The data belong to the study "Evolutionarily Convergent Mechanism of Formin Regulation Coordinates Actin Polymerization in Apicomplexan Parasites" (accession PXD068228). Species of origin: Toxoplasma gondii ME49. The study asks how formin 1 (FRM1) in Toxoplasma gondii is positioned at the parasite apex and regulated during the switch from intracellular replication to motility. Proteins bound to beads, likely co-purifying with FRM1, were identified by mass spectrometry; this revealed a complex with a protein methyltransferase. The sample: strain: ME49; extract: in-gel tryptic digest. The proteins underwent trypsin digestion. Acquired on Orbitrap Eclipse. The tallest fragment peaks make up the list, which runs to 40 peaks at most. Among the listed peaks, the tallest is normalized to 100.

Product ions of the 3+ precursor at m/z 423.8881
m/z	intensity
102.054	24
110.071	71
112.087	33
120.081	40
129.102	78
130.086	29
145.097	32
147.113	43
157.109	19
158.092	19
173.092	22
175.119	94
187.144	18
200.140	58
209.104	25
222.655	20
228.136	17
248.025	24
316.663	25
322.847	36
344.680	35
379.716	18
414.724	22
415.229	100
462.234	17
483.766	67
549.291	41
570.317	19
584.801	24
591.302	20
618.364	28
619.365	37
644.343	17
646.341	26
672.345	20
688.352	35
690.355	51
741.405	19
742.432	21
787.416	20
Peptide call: TAMHAANEIRR - 99%
Calculated monoisotopic mass: 1268.6408 Da
Intensity explained: 47%
Organism: Toxoplasma gondii
Peak identities: 102.054 [imm(E)]; 110.071 [imm(H)]; 112.087 [imm(R-17)]; 145.097 [a2]; 157.109 [y1-18]; 158.092 [y1-17]; 173.092 [b2]; 175.119 [y1]; 222.655 [y3(2+)]; 322.847 [y8(3+)]; 379.716 [y6(2+)]; 415.229 [y7(2+)]; 483.766 [y8(2+)]; 549.291 [y9(2+)]; 584.801 [y10(2+)]; 741.405 [y6-17]